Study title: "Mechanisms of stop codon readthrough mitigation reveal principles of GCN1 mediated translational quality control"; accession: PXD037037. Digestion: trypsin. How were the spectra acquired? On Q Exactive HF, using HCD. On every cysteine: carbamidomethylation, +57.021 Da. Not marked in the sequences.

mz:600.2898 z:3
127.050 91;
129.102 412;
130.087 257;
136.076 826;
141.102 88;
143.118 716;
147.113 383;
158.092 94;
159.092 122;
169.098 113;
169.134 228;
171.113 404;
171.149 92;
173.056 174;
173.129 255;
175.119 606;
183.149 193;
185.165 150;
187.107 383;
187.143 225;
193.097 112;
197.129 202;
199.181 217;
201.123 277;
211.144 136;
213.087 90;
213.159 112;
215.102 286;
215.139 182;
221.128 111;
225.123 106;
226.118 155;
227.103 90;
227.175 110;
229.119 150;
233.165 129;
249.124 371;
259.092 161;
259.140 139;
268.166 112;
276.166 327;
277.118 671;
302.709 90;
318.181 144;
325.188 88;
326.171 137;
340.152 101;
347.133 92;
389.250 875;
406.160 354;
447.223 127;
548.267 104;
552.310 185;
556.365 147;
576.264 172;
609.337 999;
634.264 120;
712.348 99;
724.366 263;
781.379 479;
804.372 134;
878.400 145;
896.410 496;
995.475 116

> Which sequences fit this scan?
AVFEELDVDGDGYITR
Estimated probability: 0.99

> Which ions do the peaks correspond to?
136.076  imm Y
143.118  a2+
158.092  y1-NH3+
171.113  b2+
173.056  internal DG
175.119  y1+
187.107  internal DV-CO
187.143  internal IT-CO
197.129  internal IT-H2O
201.123  internal LD-CO
215.102  internal DV
215.139  internal IT
229.119  internal LD
249.124  internal FE-CO
259.092  internal EE
259.140  y2-NH3+
276.166  y2+
277.118  internal FE
318.181  b3+
389.250  y3+
406.160  internal FEE
447.223  b4+
548.267  a5+
552.310  y4+
576.264  b5+
609.337  y5+
724.366  y6+
781.379  y7+
804.372  b7+
878.400  y8-H2O+
896.410  y8+
995.475  y9+

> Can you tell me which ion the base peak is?
m/z 609.337 represents y5+, namely the last 5 residues (GYITR), charge 1+.